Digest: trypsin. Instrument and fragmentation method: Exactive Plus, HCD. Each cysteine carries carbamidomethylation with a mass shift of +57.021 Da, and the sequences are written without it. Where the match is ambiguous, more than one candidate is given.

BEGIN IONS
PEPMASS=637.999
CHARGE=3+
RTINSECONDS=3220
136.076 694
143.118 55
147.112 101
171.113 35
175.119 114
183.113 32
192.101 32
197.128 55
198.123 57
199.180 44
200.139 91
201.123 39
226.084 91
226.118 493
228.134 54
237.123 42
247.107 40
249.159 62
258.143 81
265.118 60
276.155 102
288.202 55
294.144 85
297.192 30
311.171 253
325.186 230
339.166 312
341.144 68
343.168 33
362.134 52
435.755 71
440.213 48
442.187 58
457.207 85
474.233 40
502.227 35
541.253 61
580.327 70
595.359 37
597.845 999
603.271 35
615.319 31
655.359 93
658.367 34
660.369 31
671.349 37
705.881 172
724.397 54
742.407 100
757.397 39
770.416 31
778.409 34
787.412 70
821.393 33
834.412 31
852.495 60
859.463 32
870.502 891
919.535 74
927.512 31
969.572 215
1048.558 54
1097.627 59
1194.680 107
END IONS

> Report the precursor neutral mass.
1910.975 Da, obtained as 3 × (m/z − 1.00728).

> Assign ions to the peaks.
y(1): 147.112
y(2): 276.155
y(5): 660.369
y(7): 870.502
y(7)^2: 435.755
y(8): 969.572
y(9): 1097.627
y(10): 1194.680
y(10)^2: 597.845
y(11)^2: 655.359
y(12)^2: 705.881
y(13)^2: 787.412
b(2): 226.084
b(3): 339.166
b(4): 502.227
b(5): 603.271
y(2)-H2O: 258.143
y(7)-H2O: 852.495
y(13)-H2O^2: 778.409
a(3): 311.171
a(4): 474.233
int(VP): 197.128
int(PQ-CO): 198.123
int(NL-CO): 200.139
int(PQ): 226.118
int(NL): 228.134
int(YT-CO): 237.123
int(YT-H2O): 247.107
int(YT): 265.118
int(PQV): 325.186
int(DPQ): 341.144
int(DPQV): 440.213
int(PIRVE): 595.359
int(PIRVEE): 724.397
immonium Y: 136.076

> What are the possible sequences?
[Gln->pyro-Glu]-QNLYTDPQVPIRVEEK (0.99)

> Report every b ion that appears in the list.
b2, b3, b4 and b5.

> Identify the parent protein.
Corrinoid/iron-sulfur protein large subunit (acsC, Q07340), residues 309 to 324; the same sequence is also encoded elsewhere (other genes: 1).